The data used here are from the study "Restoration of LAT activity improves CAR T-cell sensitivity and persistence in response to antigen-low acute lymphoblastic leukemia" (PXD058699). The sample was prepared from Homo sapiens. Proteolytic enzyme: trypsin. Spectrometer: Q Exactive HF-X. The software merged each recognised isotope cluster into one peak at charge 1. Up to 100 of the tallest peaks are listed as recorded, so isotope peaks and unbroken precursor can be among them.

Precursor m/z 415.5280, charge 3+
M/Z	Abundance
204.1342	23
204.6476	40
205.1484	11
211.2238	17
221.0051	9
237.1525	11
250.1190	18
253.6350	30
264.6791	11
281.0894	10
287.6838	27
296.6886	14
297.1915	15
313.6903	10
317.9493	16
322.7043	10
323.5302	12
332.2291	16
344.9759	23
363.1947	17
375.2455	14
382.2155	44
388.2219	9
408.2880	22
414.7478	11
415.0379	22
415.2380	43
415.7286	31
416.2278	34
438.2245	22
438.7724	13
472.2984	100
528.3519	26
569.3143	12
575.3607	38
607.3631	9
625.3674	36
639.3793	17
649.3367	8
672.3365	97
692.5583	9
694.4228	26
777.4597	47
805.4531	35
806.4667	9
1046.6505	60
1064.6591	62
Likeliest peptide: ATVT(+79.97)PS(+79.97)PVKGK
Estimated confidence: 85%
Other contenders: another sequence or form (15%)
Modified residues: phosphorylation on T4 and phosphorylation on S6; Theoretical neutral mass: 1243.5615 Da; Precursor error: +0.6 ppm; Share of listed intensity explained: 10%; Protein: Nuclear ubiquitous casein and cyclin-dependent kinase substrate 1 (NUCKS1, Q9H1E3); Residues: 176-186; Order not shown by the fragments: A1-S6, P7-V8, G10-K11
Explained peaks:
204.1342  y2
264.6791  y5(2+)
332.2291  y3
438.2245  y8-H3PO4(2+)
528.3519  y5
694.4228  y7-H3PO4